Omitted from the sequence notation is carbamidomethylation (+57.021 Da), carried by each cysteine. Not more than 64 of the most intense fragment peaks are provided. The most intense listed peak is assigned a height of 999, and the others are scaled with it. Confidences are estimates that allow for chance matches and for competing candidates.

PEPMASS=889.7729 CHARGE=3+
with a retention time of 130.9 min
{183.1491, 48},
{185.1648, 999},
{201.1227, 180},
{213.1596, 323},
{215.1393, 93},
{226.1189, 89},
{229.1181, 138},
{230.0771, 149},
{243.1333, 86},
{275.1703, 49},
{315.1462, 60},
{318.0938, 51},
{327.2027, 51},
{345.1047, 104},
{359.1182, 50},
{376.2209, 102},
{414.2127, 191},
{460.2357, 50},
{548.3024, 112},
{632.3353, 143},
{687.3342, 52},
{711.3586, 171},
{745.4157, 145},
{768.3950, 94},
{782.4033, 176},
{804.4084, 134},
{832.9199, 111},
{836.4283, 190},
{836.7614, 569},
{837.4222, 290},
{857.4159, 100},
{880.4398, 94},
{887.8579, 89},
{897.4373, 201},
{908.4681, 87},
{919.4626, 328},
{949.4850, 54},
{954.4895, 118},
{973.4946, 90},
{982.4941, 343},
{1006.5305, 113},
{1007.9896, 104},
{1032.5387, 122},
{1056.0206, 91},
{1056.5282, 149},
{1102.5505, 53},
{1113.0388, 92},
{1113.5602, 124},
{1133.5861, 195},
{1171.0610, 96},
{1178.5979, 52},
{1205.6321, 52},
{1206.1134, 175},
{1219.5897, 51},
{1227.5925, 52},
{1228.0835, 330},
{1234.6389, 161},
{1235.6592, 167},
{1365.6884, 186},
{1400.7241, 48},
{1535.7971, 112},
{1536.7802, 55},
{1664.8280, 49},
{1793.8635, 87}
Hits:
#1 VINDN[+0.9840]FGLEEGLMTTIHAYTATQK (55%)
#2 VINDNFGLEEGLMTTIHAYTATQK as its M+1 isotope (30%)
#3 VIN[+0.9840]DNFGLEEGLMTTIHAYTATQK (5%)
From protein: Glyceraldehyde-3-phosphate dehydrogenase (NEMVEDRAFT_v1g243086, A7S5Y2); Organism: Nematostella vectensis; Measured neutral mass: 2666.297 Da
Peak annotations (best match): {"185.1648": "a2", "213.1596": "b2", "215.1393": "internal TI", "230.0771": "internal ND", "243.1333": "internal LE", "275.1703": "y2", "327.2027": "b3", "345.1047": "internal NDN[+0.9840]", "376.2209": "y3", "460.2357": "y8++", "548.3024": "y5", "711.3586": "y6", "768.3950": "y14++", "782.4033": "y7", "832.9199": "y15++", "857.4159": "b8-NH3", "897.4373": "y16++", "919.4626": "y8", "973.4946": "y18-H2O++", "982.4941": "y18++", "1032.5387": "y9", "1056.0206": "y19++", "1056.5282": "y19++ iso1", "1113.5602": "y20++", "1133.5861": "y10", "1171.0610": "y21++", "1228.0835": "y22++", "1234.6389": "y11", "1365.6884": "y12", "1535.7971": "y14", "1664.8280": "y15", "1793.8635": "y16"}

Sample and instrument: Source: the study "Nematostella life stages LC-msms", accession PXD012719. Sample organism: Nematostella vectensis. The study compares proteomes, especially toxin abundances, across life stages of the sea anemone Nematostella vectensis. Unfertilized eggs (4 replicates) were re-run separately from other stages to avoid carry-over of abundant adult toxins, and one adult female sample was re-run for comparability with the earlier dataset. Digestion enzyme: trypsin. How were the spectra acquired? On Q Exactive, using HCD.